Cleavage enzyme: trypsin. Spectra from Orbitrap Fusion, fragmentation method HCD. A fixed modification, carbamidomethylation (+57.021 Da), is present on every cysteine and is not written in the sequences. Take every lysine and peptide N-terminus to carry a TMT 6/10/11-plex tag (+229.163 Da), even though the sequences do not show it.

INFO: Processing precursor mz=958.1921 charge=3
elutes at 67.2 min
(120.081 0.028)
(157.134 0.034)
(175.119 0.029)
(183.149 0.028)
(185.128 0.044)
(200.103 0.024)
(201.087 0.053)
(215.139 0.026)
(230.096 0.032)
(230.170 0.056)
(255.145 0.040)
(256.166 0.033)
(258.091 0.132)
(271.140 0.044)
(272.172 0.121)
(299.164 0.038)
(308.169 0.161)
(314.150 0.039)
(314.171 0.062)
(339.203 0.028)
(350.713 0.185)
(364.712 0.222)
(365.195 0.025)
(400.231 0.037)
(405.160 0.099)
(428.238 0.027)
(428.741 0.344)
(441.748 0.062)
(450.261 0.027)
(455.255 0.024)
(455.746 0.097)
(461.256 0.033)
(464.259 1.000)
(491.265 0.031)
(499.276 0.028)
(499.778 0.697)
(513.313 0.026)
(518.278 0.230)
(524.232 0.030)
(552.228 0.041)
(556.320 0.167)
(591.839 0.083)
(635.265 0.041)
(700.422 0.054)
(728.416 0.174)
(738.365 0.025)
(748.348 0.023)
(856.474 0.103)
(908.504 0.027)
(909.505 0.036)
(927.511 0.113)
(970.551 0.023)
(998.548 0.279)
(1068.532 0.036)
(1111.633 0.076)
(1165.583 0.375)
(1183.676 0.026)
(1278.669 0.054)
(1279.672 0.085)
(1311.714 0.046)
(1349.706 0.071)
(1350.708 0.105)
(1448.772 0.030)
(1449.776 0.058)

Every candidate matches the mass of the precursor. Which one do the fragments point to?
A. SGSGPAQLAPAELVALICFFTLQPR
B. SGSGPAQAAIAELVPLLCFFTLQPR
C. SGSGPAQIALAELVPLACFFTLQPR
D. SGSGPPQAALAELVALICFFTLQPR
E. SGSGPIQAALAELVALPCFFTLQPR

SGSGPIQAALAELVALPCFFTLQPR, choice E. Matched b and y ions stand at 11 for A, 9 for B, 15 for C, 9 for D and 18 for E.

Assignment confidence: 99%
Ion assignments:
- y1 +R, 175.12
- y2 +P, 272.17
- y3 +Q, 400.23
- y4 +L, 513.31
- y7 +FFT, 908.50
- y8 +C, 1068.53
- y9 +P, 1165.58
- y10 +L, 1278.67
- y11 +A, 1349.71
- y12 +V, 1448.77
- b3 +SGS, 461.26
- b4 +G, 518.28
- b6 +PI, 728.42
- b7 +Q, 856.47
- b8 +A, 927.51
- b9 +A, 998.55
- b10 +L, 1111.63
- b12 +AE, 1311.71
- y2-NH3, 255.15
- b8-H2O, 909.51
- a6, 700.42
- a9, 970.55
- int AAL, 256.17
- int QAA, 271.14
- int LAE, 314.17
- int PIQ, 339.20
- int PCF, 405.16
- int PCFF, 552.23
- immonium F, 120.08
- whole tag, 230.17
- y11 13C, 1350.71